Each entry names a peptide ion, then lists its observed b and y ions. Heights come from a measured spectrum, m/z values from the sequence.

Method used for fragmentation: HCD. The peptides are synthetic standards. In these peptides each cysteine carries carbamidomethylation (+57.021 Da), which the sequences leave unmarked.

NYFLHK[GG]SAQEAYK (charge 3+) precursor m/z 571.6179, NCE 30
147.113,20.0% <y1>
278.114,13.0% <b2>
310.176,15.0% <y2>
319.661,1.0% <y5(2+)>
381.213,12.0% <y3>
425.182,8.0% <b3>
510.256,10.0% <y4>
519.764,4.0% <y8(2+)>
588.294,55.0% <y9(2+)>
638.314,10.0% <y5>
644.836,33.0% <y10(2+)>
675.325,2.0% <b5>
709.352,15.0% <y6>
718.370,100.0% <y11(2+)>
796.384,24.0% <y7>
799.902,30.0% <y12(2+)>
1038.521,15.0% <y8>
1175.580,3.0% <y9>

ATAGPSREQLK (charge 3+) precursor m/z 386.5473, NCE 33
147.113,54.0% <y1>
173.092,40.0% <b2>
260.197,15.0% <y2>
380.719,3.0% <y6(2+)>
388.255,2.0% <y3>
429.246,51.0% <y7(2+)>
457.756,100.0% <y8(2+)>
493.275,65.0% <y9(2+)>
517.298,4.0% <y4>
543.799,13.0% <y10(2+)>
673.399,3.0% <y5>
760.431,18.0% <y6>
857.484,22.0% <y7>
914.505,32.0% <y8>
985.543,3.0% <y9>

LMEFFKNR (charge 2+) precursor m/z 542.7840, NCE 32
175.119,15.0% <y1>
245.132,33.0% <b2>
282.666,2.0% <y4(2+)>
289.162,11.0% <y2>
356.200,15.0% <y5(2+)>
374.174,14.0% <b3>
417.257,19.0% <y3>
420.722,21.0% <y6(2+)>
486.242,52.0% <y7(2+)>
521.243,5.0% <b4>
564.325,40.0% <y4>
711.394,58.0% <y5>
840.436,100.0% <y6>
971.477,24.0% <y7>

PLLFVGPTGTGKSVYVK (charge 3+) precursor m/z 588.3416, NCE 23
211.144,39.0% <b2>
324.228,18.0% <b3>
471.297,9.0% <b4>
568.819,8.0% <y11(2+)>
570.365,9.0% <b5>
597.330,45.0% <y12(2+)>
627.386,3.0% <b6>
646.864,34.0% <y13(2+)>
720.398,55.0% <y14(2+)>
759.422,2.0% <b15(2+)>
776.940,100.0% <y15(2+)>
780.461,2.0% <y7>
833.482,18.0% <y16(2+)>
938.531,2.0% <y9>

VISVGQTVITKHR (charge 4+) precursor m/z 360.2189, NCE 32
156.593,2.0% <y2(2+)>
175.119,38.0% <y1>
213.160,28.0% <b2>
220.640,3.0% <y3(2+)>
271.164,13.0% <y4(2+)>
300.192,13.0% <b3>
312.178,34.0% <y2>
327.706,31.0% <y5(2+)>
377.240,11.0% <y6(2+)>
399.260,3.0% <b4>
427.764,12.0% <y7(2+)>
440.273,31.0% <y3>
456.282,2.0% <b5>
520.304,5.0% <y9(2+)>
541.320,100.0% <y4>
654.405,80.0% <y5>
753.473,20.0% <y6>
854.521,11.0% <y7>

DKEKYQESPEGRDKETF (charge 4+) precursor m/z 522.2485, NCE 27
166.086,33.3% <y1>
426.714,100.0% <y7(2+)>
539.762,33.3% <y9(2+)>
571.941,16.7% <y14(3+)>
583.278,33.3% <y10(2+)>
614.955,100.0% <y15(3+)>
617.783,33.3% <b10(2+)>
640.969,33.3% <b16(3+)>
647.799,16.7% <y11(2+)>

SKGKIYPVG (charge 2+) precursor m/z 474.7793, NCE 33
175.108,13.0% <y2>
216.134,42.0% <b2>
272.160,98.0% <y3>
339.203,9.0% <b6(2+)>
387.729,100.0% <b7(2+)>
401.251,16.0% <b4>
431.263,6.0% <y8(2+)>
435.224,32.0% <y4>
437.263,32.0% <b8(2+)>
514.335,14.0% <b5>
676.403,3.0% <y6>
677.398,87.0% <b6>
733.424,91.0% <y7>
774.451,7.0% <b7>

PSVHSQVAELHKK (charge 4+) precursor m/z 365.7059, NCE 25
147.113,15.0% <y1>
185.092,8.0% <b2>
206.637,13.0% <y3(2+)>
211.113,43.0% <b4(2+)>
254.629,12.0% <b5(2+)>
263.179,57.0% <y4(2+)>
275.208,28.0% <y2>
284.160,2.0% <b3>
318.659,31.0% <b6(2+)>
347.201,7.0% <y9(3+)>
363.219,28.0% <y6(2+)>
368.193,32.0% <b7(2+)>
392.888,46.0% <y10(3+)>
395.872,6.0% <b11(3+)>
403.711,24.0% <b8(2+)>
412.267,50.0% <y3>
412.753,34.0% <y7(2+)>
421.219,22.0% <b4>
425.910,13.0% <y11(3+)>
438.570,12.0% <b12(3+)>
454.921,100.0% <y12(3+)>
468.233,16.0% <b9(2+)>
476.782,5.0% <y8(2+)>
520.298,36.0% <y9(2+)>
524.775,2.0% <b10(2+)>
525.351,27.0% <y4>
588.828,51.0% <y10(2+)>
654.393,33.0% <y5>
725.430,50.0% <y6>
735.378,12.0% <b7>
806.416,11.0% <b8>
824.499,14.0% <y7>
935.458,7.0% <b9>